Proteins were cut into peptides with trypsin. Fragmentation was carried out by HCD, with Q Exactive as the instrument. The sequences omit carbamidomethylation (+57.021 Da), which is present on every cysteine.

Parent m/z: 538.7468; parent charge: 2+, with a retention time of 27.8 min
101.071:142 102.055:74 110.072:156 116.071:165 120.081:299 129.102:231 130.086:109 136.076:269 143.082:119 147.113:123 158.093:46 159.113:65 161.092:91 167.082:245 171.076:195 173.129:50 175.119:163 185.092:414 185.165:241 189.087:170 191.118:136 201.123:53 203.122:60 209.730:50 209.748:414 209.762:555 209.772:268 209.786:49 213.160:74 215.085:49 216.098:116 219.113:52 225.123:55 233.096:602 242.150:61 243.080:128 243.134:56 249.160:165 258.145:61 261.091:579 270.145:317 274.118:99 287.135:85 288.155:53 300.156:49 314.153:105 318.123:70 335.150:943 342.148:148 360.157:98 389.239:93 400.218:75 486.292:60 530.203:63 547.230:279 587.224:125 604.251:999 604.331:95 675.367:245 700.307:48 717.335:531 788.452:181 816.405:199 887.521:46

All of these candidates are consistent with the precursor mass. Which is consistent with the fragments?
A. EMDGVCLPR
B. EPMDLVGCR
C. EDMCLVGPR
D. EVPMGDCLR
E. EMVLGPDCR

EMVLGPDCR, listed as E. Matches among the b and y ions: 3 for A, 3 for B, 1 for C, 1 for D and 9 for E.

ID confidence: very strong
Matched peaks: [(102.055, "a1"), (158.093, "y1-NH3"), (175.119, "y1"), (185.165, "internal-VL-CO"), (213.160, "internal-VL"), (233.096, "a2"), (243.080, "b2-H2O"), (261.091, "b2"), (274.118, "y4++"), (318.123, "y2-NH3"), (335.150, "y2"), (342.148, "b3-H2O"), (360.157, "b3"), (530.203, "y4-NH3"), (547.230, "y4"), (587.224, "y5-NH3"), (604.251, "y5"), (700.307, "y6-NH3"), (717.335, "y6"), (816.405, "y7")]